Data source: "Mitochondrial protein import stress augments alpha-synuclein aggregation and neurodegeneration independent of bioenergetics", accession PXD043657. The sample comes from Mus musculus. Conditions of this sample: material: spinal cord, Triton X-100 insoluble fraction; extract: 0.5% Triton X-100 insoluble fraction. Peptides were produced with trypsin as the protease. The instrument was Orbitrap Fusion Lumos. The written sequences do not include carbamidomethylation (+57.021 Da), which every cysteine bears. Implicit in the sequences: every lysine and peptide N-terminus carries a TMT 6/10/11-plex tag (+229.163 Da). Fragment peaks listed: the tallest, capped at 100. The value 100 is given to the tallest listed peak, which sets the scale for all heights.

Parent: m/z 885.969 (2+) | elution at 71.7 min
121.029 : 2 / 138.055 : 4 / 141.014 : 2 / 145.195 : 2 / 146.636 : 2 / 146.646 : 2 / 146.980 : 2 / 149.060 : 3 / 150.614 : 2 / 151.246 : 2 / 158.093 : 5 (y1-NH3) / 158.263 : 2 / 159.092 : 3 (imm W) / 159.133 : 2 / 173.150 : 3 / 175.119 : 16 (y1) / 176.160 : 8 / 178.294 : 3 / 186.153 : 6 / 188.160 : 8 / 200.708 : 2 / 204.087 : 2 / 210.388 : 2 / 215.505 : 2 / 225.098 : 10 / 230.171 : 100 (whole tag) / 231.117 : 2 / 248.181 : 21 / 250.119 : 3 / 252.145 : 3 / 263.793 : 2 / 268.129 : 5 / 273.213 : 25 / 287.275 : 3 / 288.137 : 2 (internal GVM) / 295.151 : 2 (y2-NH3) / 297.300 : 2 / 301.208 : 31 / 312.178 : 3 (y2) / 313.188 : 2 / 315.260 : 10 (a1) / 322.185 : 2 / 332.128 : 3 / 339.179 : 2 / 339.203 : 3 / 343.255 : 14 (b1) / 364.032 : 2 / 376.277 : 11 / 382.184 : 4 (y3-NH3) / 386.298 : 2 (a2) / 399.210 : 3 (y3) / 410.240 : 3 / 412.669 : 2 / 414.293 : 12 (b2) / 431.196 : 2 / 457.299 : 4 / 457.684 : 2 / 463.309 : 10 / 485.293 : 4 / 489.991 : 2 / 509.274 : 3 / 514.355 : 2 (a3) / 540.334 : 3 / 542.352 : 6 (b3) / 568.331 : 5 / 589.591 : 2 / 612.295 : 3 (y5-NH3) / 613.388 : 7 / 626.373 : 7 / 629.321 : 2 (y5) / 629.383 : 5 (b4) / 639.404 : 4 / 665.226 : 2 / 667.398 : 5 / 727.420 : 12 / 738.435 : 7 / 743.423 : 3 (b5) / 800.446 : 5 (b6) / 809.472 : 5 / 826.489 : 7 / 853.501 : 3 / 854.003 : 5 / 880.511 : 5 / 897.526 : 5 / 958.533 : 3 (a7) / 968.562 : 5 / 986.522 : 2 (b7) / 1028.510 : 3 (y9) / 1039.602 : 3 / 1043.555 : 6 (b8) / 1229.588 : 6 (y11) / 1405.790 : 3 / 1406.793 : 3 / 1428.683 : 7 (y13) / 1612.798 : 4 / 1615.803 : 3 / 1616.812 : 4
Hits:
1. LAQSNGWGVMVSHR | 0.99
Matched intensity: 41% | Backbone bonds with an ion: 12 of 13 | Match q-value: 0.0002